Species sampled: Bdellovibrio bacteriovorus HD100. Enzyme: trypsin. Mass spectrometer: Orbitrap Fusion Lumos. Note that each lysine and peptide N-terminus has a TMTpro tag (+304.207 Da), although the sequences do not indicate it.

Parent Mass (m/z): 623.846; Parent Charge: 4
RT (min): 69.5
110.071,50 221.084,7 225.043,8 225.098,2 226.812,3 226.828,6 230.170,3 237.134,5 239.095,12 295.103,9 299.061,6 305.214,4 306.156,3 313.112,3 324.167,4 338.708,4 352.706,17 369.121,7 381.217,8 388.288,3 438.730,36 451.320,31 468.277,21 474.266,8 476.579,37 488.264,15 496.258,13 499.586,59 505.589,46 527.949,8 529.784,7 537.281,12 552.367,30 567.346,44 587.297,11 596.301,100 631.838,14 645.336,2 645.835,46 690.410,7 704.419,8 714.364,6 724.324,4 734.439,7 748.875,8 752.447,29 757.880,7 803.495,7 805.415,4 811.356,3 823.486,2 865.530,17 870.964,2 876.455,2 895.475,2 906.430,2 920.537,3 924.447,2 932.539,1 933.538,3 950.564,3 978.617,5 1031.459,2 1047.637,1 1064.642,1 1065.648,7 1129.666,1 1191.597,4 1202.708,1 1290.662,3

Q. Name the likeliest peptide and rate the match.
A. YVHGDVTDVHSLLEATK [near certain, 99%]

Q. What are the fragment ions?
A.
mz,ion
451.320,y1 +K
552.367,y2 +T
752.447,y4 +EA
865.530,y5 +L
978.617,y6 +L
1065.648,y7 +S
1202.708,y8 +H
468.277,b1 +Y
567.346,b2 +V
352.706,b3^2 +H
381.217,b4^2 +G
876.455,b5 +D
438.730,b5^2
488.264,b6^2 +V
1191.597,b8 +TD
596.301,b8^2
1290.662,b9 +V
645.835,b9^2
714.364,b10^2 +H
476.579,b10^3
757.880,b11^2 +S
505.589,b11^3
870.964,b13^2 +LL
734.439,y4-18
1047.637,y7-18
529.784,b7-18^2
587.297,b8-18^2
748.875,b11-18^2
805.415,b12-18^2
225.098,int HS
237.134,int VH
306.156,int VHS-18
324.167,int VHS
110.071,imm(H)
305.214,cleaved tag

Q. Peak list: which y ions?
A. y1, y2, y4, y5, y6, y7 and y8.

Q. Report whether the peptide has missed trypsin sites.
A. No site was missed.

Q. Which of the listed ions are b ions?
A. b1, b2, b3, b4, b5, b6, b8, b9, b10, b11 and b13.